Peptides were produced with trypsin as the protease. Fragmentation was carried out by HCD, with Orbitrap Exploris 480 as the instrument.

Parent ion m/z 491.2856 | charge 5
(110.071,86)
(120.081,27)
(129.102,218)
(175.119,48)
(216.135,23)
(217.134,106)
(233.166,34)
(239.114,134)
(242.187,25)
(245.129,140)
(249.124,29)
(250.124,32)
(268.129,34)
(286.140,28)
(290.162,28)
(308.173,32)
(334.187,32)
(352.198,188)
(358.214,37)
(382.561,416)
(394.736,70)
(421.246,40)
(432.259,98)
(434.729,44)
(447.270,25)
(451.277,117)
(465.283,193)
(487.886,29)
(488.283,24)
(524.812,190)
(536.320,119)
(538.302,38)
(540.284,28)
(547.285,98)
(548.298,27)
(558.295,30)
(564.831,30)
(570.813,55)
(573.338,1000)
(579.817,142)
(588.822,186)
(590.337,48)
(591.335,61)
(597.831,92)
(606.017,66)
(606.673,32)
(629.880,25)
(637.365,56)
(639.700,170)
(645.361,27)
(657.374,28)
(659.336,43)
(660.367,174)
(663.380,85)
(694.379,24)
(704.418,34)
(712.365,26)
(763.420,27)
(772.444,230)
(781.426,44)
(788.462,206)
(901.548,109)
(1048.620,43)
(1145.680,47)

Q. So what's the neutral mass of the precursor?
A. 2451.392 Da, from (m/z − 1.00728) × 5.

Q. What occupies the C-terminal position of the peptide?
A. Arginine (R)

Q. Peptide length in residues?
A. It contains 22 residues.

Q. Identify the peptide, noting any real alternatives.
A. {"HTIIATGSKPSTLPFIKLDKER": "99%"}

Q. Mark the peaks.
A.
  573.338 y9++
  382.561 y9+++
  772.444 y13++
  788.462 y6+
  465.283 b4+
  524.812 y8++
  352.198 b3+
  588.822 b12-H2O++
  660.367 y5+
  639.700 y17+++
  245.129 internal-PF
  239.114 b2+
  536.320 b5+
  451.277 y7++
  901.548 y7+
  217.134 internal-PF-CO
  432.259 y3+
  547.285 y4+
  597.831 b12++
  110.071 imm H
  663.380 y18+++
  394.736 y6++
  606.017 y16+++
  637.365 b6+
  175.119 y1+
  1145.680 y9+
  781.426 b8+
  1048.620 y8+
  538.302 b11-H2O++
  358.214 internal-LPF
  268.129 internal-PST-H2O
  334.187 b3-H2O+
  564.831 y9-NH3++
  286.140 internal-PST
  120.081 imm F
  645.361 b13-H2O++
  242.187 internal-IK
  629.880 y10++
  447.270 b4-H2O+
  216.135 internal-SK

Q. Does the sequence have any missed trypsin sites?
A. Number missed: 2, directly after K17 and K20.